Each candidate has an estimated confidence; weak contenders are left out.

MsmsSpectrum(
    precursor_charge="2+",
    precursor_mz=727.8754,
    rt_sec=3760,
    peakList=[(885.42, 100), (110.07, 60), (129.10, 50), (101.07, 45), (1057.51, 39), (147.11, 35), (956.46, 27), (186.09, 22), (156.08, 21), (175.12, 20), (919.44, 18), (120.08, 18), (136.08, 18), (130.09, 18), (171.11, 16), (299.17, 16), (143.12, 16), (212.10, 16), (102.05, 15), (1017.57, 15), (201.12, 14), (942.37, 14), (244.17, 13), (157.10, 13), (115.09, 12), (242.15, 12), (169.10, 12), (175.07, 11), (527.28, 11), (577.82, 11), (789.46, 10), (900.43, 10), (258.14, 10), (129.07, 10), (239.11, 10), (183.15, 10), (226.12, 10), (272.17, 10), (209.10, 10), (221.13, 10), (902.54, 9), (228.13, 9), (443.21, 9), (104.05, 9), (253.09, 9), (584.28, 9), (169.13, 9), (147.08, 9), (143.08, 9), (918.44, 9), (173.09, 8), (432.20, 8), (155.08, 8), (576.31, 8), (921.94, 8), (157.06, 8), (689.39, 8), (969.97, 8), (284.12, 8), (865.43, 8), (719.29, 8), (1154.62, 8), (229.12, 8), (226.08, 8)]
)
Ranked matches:
- VGLQTAPNELC(cam)PR	99%
PTMs: carbamidomethylation on C11
Calculated mass: 1453.7347 Da
Error: +1.0 ppm
Matched intensity: 36%
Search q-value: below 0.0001
Protein's organism: Sparus aurata
Neutral mass: 1453.736 Da
Order not shown by the fragments: V1-G2, L3-Q4, P7-L10
Fragment assignments:
- 885.42: y7+
- 129.10: a2+
- 101.07: Imm-Q
- 1057.51: y9+
- 956.46: y8+
- 175.12: y1+
- 299.17: int. GLQ
- 102.05: Imm-E
- 157.10: b2+
- 272.17: y2+
- 443.21: y7++
- 584.28: y10-H2O++
- 432.20: y3+

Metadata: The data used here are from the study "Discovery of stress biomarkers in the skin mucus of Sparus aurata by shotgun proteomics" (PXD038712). The sample is from Sparus aurata. Sample details: material: skin mucus; treatment: hypoxia. Digested with trypsin. Acquisition instrument: Q Exactive.